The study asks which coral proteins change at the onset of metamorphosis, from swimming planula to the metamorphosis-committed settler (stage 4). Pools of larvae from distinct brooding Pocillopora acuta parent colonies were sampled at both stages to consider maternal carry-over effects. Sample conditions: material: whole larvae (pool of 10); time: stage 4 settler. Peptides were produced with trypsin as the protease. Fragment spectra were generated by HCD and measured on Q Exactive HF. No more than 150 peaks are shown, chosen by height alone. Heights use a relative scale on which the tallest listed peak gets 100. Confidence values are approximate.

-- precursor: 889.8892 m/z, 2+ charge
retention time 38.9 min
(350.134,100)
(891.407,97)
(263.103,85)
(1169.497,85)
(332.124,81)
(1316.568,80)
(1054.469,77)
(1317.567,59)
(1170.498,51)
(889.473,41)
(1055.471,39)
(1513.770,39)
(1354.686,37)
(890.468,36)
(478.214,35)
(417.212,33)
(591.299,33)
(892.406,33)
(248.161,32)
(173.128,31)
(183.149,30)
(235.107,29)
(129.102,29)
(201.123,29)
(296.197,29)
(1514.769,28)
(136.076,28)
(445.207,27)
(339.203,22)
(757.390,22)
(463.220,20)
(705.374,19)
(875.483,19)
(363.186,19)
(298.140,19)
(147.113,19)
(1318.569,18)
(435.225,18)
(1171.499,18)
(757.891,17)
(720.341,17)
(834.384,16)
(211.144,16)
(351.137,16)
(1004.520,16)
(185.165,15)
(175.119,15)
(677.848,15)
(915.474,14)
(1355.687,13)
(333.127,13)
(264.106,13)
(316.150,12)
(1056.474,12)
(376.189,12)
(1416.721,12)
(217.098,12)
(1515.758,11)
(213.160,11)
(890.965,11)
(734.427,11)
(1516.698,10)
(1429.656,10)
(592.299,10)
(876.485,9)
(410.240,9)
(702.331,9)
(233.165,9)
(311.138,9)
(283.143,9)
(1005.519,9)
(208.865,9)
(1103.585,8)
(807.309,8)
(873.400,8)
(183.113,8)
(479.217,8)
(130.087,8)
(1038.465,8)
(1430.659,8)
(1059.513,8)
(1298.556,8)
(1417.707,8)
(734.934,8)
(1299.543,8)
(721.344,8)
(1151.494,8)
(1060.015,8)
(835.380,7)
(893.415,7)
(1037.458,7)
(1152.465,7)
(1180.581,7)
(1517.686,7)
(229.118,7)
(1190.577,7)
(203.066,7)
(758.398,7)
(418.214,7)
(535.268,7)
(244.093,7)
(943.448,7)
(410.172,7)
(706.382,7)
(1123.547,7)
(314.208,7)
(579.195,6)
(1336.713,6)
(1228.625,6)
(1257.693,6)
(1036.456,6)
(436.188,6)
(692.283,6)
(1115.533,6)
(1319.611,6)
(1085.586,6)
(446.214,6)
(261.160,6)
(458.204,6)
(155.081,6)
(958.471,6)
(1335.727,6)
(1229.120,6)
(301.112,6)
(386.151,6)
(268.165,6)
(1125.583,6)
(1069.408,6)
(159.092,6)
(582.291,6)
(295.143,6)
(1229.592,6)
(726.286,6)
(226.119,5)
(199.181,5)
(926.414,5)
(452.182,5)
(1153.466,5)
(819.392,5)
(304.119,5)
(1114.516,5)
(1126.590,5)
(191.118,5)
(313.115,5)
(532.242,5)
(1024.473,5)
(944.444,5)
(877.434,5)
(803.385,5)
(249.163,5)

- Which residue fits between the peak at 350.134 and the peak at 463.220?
  The spacing comes out at 113.086. That corresponds to leucine or isoleucine (L/I), residue mass 113.084.

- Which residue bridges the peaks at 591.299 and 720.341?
  The spacing comes out at 129.042. That corresponds to glutamate (E), residue mass 129.043.

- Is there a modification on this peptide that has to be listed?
  No, none.

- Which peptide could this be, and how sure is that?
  {"FDSLFDYGNELDDTK": 0.99}

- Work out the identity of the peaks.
  y(1)-H2O at 129.102, y(1)-NH3 at 130.087, imm Y at 136.076, y(1) at 147.113, int. SL-CO at 173.128, int. SL-H2O at 183.113, int. SL at 201.123, int. DS at 203.066, int. LD at 229.118, int. LF-CO at 233.165, a(2) at 235.107, int. NE at 244.093, y(2) at 248.161, y(2) isotope at 249.163, int. LF at 261.160, b(2) at 263.103, b(2) isotope at 264.106, int. DSL-H2O at 298.140, int. GNE at 301.112, int. DSL at 316.150, b(3)-H2O at 332.124, b(3)-H2O isotope at 333.127, b(3) at 350.134, b(3) isotope at 351.137, y(3) at 363.186, int. LFD at 376.189, a(4) at 435.225, b(4)-H2O at 445.207, b(4)-H2O isotope at 446.214, b(4) at 463.220, y(4) at 478.214, y(4) isotope at 479.217, y(5) at 591.299, y(5) isotope at 592.299, y(6)-H2O at 702.331, y(6) at 720.341, y(6) isotope at 721.344, y(7) at 834.384, y(7) isotope at 835.380, y(8)-H2O at 873.400, y(9)-H2O at 1036.456, y(9)-H2O isotope at 1037.458, y(9)-H2O 2nd isotope at 1038.465, y(9) at 1054.469, y(9) isotope at 1055.471, y(9) 2nd isotope at 1056.474, y(10)-H2O at 1151.494, y(10)-NH3 at 1152.465, y(10)-NH3 isotope at 1153.466, y(10) at 1169.497, y(10) isotope at 1170.498, y(10) 2nd isotope at 1171.499, y(11)-H2O at 1298.556, y(11)-NH3 at 1299.543, y(11) at 1316.568, y(11) isotope at 1317.567, y(11) 2nd isotope at 1318.569, y(12) at 1429.656, y(12) isotope at 1430.659